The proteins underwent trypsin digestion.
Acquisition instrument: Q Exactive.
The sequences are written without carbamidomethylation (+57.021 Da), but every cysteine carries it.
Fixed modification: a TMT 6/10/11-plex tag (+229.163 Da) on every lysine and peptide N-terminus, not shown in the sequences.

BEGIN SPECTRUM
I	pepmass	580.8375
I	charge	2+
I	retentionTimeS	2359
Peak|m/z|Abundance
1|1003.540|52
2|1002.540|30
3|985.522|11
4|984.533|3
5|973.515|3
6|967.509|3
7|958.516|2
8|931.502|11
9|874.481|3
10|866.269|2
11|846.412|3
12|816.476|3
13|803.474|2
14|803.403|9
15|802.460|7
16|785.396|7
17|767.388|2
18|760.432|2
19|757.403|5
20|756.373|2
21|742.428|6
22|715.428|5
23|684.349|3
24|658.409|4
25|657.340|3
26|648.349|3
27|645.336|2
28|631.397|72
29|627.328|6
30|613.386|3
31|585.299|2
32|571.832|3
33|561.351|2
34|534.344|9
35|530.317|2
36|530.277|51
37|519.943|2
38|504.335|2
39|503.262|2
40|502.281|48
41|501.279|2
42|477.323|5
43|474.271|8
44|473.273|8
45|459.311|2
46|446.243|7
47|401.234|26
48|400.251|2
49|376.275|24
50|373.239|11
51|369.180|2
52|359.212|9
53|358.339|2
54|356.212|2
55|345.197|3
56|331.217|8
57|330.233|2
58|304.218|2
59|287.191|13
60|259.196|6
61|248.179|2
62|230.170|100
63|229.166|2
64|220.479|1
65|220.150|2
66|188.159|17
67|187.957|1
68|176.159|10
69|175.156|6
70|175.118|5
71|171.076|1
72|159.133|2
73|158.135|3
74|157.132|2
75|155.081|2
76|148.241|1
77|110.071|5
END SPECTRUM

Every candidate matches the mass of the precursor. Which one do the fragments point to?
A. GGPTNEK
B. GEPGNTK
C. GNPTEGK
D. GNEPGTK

Pick D, GNEPGTK.

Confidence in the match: confident, 99%
Fragment matches: 155.081 -> PG internal | 230.170 -> tag ion | 259.196 -> a1 | 287.191 -> b1 | 373.239 -> a2 | 376.275 -> y1 | 401.234 -> b2 | 459.311 -> y2-H2O | 477.323 -> y2 | 502.281 -> a3 | 530.277 -> b3 | 534.344 -> y3 | 571.832 -> prec-H2O 2+ | 613.386 -> y4-H2O | 627.328 -> b4 | 631.397 -> y4 | 684.349 -> b5 | 742.428 -> y5-H2O | 757.403 -> a6 | 760.432 -> y5 | 767.388 -> b6-H2O | 785.396 -> b6 | 874.481 -> y6